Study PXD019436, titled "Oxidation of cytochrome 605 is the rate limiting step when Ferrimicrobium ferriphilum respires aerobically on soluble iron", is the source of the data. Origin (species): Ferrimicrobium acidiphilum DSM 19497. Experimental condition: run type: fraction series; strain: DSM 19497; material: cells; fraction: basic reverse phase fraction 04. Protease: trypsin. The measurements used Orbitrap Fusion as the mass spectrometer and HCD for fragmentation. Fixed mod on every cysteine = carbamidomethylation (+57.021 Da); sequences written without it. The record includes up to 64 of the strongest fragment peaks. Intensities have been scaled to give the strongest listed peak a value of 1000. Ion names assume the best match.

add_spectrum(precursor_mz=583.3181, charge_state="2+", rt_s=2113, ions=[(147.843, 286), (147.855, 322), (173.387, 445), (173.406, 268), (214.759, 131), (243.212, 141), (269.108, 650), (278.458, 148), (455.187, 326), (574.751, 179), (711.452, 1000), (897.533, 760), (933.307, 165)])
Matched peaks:
711.45,y6
897.53,y7
269.11,b2
455.19,b3
Sequence: MHWPNIVLR
Match confidence: very likely
Next best: -
Monoisotopic mass: 1164.6226 Da; Mass error: -0.8 ppm; Intensity explained: 57%; Neutral mass: 1164.622 Da